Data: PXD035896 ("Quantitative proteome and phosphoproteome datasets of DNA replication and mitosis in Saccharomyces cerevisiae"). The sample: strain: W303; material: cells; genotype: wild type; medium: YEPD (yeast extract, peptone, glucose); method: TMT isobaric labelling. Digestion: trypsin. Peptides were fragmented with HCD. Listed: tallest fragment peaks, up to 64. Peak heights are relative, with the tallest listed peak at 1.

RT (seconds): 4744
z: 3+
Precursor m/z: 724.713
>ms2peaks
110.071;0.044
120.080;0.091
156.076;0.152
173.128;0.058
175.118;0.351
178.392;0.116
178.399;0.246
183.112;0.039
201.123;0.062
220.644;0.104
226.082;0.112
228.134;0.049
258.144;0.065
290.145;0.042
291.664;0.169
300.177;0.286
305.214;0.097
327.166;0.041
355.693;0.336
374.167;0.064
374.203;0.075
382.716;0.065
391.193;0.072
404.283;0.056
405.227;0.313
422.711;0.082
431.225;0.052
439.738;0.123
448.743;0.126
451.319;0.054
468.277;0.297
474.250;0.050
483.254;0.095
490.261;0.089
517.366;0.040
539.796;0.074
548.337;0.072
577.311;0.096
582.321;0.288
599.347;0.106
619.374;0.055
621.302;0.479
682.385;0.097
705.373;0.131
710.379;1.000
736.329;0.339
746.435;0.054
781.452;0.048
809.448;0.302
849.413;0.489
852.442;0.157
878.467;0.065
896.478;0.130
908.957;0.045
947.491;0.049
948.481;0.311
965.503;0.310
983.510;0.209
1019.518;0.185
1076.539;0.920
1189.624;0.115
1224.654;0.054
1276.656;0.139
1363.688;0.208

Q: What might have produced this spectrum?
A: [TMTpro]-YNQVSSLGAVLDMVTDR (0.99)

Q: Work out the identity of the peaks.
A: [(173.128, "internal-SL-CO"), (175.118, "y1"), (183.112, "internal-SL-H2O"), (201.123, "internal-SL"), (228.134, "internal-QV"), (258.144, "internal-SLG"), (290.145, "y2"), (305.214, "whole tag"), (374.167, "y3-NH3"), (391.193, "y3"), (468.277, "b1"), (490.261, "y4"), (582.321, "b2"), (621.302, "y5"), (682.385, "a3"), (710.379, "b3"), (736.329, "y6"), (781.452, "a4"), (809.448, "b4"), (849.413, "y7"), (878.467, "b5-H2O"), (896.478, "b5"), (948.481, "y8"), (965.503, "b6-H2O"), (983.510, "b6"), (1019.518, "y9"), (1076.539, "y10"), (1189.624, "y11"), (1224.654, "b9"), (1276.656, "y12"), (1363.688, "y13")]

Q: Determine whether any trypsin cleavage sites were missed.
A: Count: 0.

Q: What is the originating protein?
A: CDP-diacylglycerol--inositol 3-phosphatidyltransferase (PIS1, P06197), residues 66 to 82.

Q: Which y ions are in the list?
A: y1, y2, y3, y4, y5, y6, y7, y8, y9, y10, y11, y12 and y13.